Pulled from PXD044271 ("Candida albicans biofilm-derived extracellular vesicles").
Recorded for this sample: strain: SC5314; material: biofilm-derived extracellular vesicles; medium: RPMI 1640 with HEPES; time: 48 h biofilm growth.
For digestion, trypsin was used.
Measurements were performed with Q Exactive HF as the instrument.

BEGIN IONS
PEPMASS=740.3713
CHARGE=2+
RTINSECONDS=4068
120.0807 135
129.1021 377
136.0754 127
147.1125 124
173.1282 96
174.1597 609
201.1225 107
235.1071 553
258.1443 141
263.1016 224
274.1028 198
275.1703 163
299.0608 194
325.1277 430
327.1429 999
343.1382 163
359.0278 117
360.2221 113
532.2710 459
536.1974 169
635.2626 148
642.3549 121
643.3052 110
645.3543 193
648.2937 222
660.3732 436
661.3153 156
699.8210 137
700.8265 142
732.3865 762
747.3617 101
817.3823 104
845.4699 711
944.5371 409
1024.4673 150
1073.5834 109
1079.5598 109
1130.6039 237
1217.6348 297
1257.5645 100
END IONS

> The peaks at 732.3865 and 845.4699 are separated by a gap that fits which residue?
Peak-to-peak difference 113.0834; matches leucine or isoleucine (L/I), residue mass 113.0841.

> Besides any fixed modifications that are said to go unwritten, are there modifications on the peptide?
No, none.

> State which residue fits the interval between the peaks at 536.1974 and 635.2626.
Gap: 99.0652 | Match: valine (V) | Residue mass: 99.0684

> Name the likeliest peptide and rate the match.
DFSGEVLSIGDNVK
Certainty: high
Other possibilities: none in contention

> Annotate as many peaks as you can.
120.0807 Imm-F; 129.1021 y1-H2O; 147.1125 y1; 173.1282 internal LS-CO; 201.1225 internal LS; 235.1071 a2; 258.1443 internal SIG; 263.1016 b2; 274.1028 internal SGE; 360.2221 y3; 532.2710 y5; 536.1974 b5; 635.2626 b6; 645.3543 y6; 732.3865 y7; 845.4699 y8; 944.5371 y9; 1073.5834 y10; 1130.6039 y11; 1217.6348 y12

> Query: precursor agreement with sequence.
Calculation gives m/z 740.3699, hence an error of +1.9 ppm.